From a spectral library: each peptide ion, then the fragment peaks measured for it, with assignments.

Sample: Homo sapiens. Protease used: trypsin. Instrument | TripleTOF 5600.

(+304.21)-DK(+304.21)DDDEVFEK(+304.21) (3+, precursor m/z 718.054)
BEGIN PEAKS
'141.100' '12.50'
'143.102' '11.18'
'145.109' '19.45'
'147.108' '15.28'
'149.117' '12.50'
'160.089' '6.95'
'161.111' '12.50'
'175.126' '9.72'
'188.109' '6.95'
'188.152' '12.50'
'201.183' '100.00'
'203.184' '26.46'
'205.191' '16.76'
'213.105' '5.55'
'219.191' '50.34'
'221.201' '9.72'
'223.208' '8.33'
'233.135' '5.55'
'240.141' '4.17'
'305.214' '15.28' tag ion
'323.251' '4.17'
'374.224' '4.17'
'392.235' '4.17'
'420.236' '22.64' b1
'426.760' '4.17'
'434.283' '4.17'
'446.225' '5.55'
'451.317' '20.91' y1
'452.331' '5.55'
'484.291' '9.72' b3++
'491.227' '4.17'
'541.801' '8.33' b4++
'562.360' '5.55' y2-H2O
'566.272' '4.17'
'580.351' '8.34' y2
'599.305' '27.78' b5++
'663.819' '16.67'
'727.424' '16.15' y3
'778.394' '4.25' b8-NH3++
'826.485' '6.52' y4
'866.974' '4.25' y9++
'893.430' '4.17'
'924.535' '2.78'
'955.536' '7.28' y5
'974.515' '4.17'
'995.010' '4.17'
'1004.525' '10.33'
'1022.427' '5.55'
'1055.488' '2.78'
'1070.610' '2.78'
'1112.562' '2.78'
'1121.598' '4.17'
'1131.637' '2.78'
'1132.493' '2.78'
'1176.661' '2.78'
'1197.634' '2.78' b5
'1206.582' '2.78'
'1251.669' '2.78'
'1282.699' '1.39'
'1298.630' '4.17'
'1326.697' '2.78'
'1425.608' '1.39'
'1425.678' '1.39'
'1428.760' '2.78'
'1589.903' '2.78'
'1596.534' '1.48'
'1847.963' '6.89'
END PEAKS
Match confidence: 0.99

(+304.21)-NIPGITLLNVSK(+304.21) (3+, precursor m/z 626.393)
BEGIN PEAKS
'127.088' '2.65'
'139.087' '3.85'
'141.100' '7.95'
'143.102' '6.29'
'145.108' '8.00'
'147.110' '6.48'
'155.083' '10.66'
'159.106' '3.83'
'183.113' '2.95'
'186.124' '7.10' int(NV-CO)
'187.110' '2.15'
'187.144' '6.90' int(IT-CO)
'188.151' '2.36'
'199.183' '4.44'
'200.182' '2.06'
'201.185' '22.33'
'203.185' '11.79'
'205.194' '6.77'
'211.110' '2.65'
'214.118' '3.83' int(NV)
'215.139' '5.91' int(IT)
'219.195' '20.53'
'221.195' '11.57'
'223.200' '3.33'
'228.135' '7.95' int(LN)
'229.126' '2.65'
'240.174' '7.99'
'254.147' '1.77' int(GIT-H2O)
'257.130' '2.65'
'268.168' '5.67'
'272.158' '1.77' int(GIT)
'284.153' '1.77'
'302.155' '2.29'
'304.212' '1.77'
'305.212' '5.60' tag ion
'315.200' '2.08'
'320.168' '1.99'
'328.223' '2.06' int(ITL)
'341.219' '4.12' int(LLN)
'351.204' '45.43'
'369.211' '5.71' int(PGIT)
'391.260' '2.95' a1
'418.256' '5.32'
'419.251' '93.70' b1
'450.774' '6.19'
'451.318' '30.79' y1
'464.292' '3.97'
'482.294' '2.67' int(PGITL)
'503.353' '1.77'
'504.347' '29.74' a2
'505.337' '4.42'
'520.342' '2.06' y2-H2O
'531.333' '5.34' y7-NH3++
'532.337' '100.00' b2
'537.343' '3.55'
'538.347' '95.61' y2
'629.388' '2.36' b3
'637.420' '19.56' y3
'638.401' '1.47'
'647.396' '2.44'
'670.417' '2.06'
'686.409' '26.71' b4
'709.432' '5.03'
'734.435' '6.88' y4-NH3
'750.459' '1.77'
'751.455' '27.86' y4
'752.412' '1.49'
'762.419' '1.47'
'771.499' '7.07' a5
'799.497' '14.48' b5
'799.500' '2.46'
'808.479' '1.47'
'847.518' '3.37' y5-NH3
'856.535' '3.83'
'857.509' '1.47'
'864.542' '6.29' y5
'881.533' '1.49'
'882.533' '47.86' b6-H2O
'899.534' '1.18'
'900.545' '27.51' b6
'978.621' '1.18'
'985.678' '1.27'
'995.628' '14.14' b7-H2O
'996.666' '1.21'
'1012.657' '1.18'
'1013.619' '13.29' b7
'1126.646' '1.18'
'1126.775' '2.37'
'1127.717' '2.06'
'1240.794' '2.06'
END PEAKS
Match confidence: 0.99

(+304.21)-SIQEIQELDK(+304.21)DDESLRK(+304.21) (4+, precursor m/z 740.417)
BEGIN PEAKS
'101.072' '16.20' imm. Q
'139.085' '9.41'
'141.096' '21.51'
'143.105' '30.91'
'145.107' '28.22'
'149.118' '9.41'
'159.106' '12.10'
'173.130' '18.63'
'201.183' '100.00'
'203.182' '35.11'
'205.187' '18.52'
'219.194' '38.96'
'241.089' '10.51'
'242.148' '8.07'
'258.104' '10.75'
'305.211' '13.51'
'308.171' '5.38'
'321.213' '12.81'
'323.219' '5.38'
'371.185' '5.46'
'374.230' '32.32'
'375.243' '8.06'
'392.249' '39.45' b1
'404.275' '7.67' y4++
'451.314' '16.97' y1
'468.286' '7.13'
'468.791' '25.54' y5++
'477.334' '10.75' a2
'487.319' '5.45' b2-H2O
'505.334' '21.91' b2
'522.373' '4.11'
'533.988' '4.36'
'552.371' '4.03'
'572.009' '4.03'
'632.368' '5.38'
'633.383' '22.05' b3
'689.853' '4.03'
'734.419' '5.46'
'762.436' '56.05' b4
'790.540' '5.38'
'875.491' '13.51'
'876.518' '4.04'
'885.506' '8.06'
'914.024' '5.38' y10++
'914.503' '4.03'
'936.593' '12.17' y5
'938.545' '4.03'
'1003.583' '4.03' b6
'1034.539' '5.38'
'1043.075' '5.38'
'1051.608' '4.11' y6
'1051.626' '6.72'
'1099.115' '2.69' y13++
'1130.522' '2.69'
'1131.605' '4.03'
'1149.572' '3.59'
'1155.609' '2.69'
'1162.581' '2.69'
'1166.586' '2.69'
'1236.659' '2.69'
'1246.726' '4.03'
'1263.649' '2.69'
'1294.745' '2.69'
'1342.759' '2.69'
'1360.768' '5.45'
'1377.757' '2.69'
'1387.641' '1.34'
'1387.705' '1.34'
'1410.712' '1.34'
'1410.770' '1.34'
'1479.828' '55.13'
'1598.008' '1.43'
'1598.951' '10.92' y8
'2655.434' '14.79'
'2940.594' '4.03'
END PEAKS
Match confidence: 0.99

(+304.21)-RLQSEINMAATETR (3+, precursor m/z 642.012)
BEGIN PEAKS
'110.073' '100.00'
'136.075' '37.52'
'141.098' '50.00'
'143.103' '37.52'
'145.113' '37.90'
'147.112' '31.26'
'149.122' '31.26'
'175.120' '46.32' y1
'201.182' '62.52'
'203.184' '43.76'
'219.195' '37.52'
'228.143' '31.26'
'259.139' '25.00' y2-NH3
'276.171' '72.26' y2
'289.166' '66.12'
'305.206' '31.26'
'323.233' '25.00'
'371.204' '25.00'
'418.296' '31.26'
'418.792' '25.00'
'420.241' '31.26'
'444.277' '19.12'
'451.320' '65.26'
'459.769' '31.26' b5++
'538.356' '37.52'
'566.355' '25.00'
'577.287' '31.26' y5
'637.018' '25.00'
'648.327' '25.03' y6
'649.339' '50.14'
'654.905' '25.00'
'685.400' '18.76'
'765.393' '25.00'
'775.400' '25.00'
'779.379' '31.26' y7
'789.459' '31.26'
'890.543' '18.76'
'894.417' '25.00'
'918.495' '18.76'
'918.563' '18.76'
'919.535' '18.76'
'925.545' '25.00'
'937.528' '12.50'
'989.593' '12.50'
'1001.671' '12.50'
'1031.599' '25.36' b6
'1145.647' '44.11' b7
'1190.591' '12.50'
'1547.925' '6.64'
END PEAKS
Match confidence: 0.99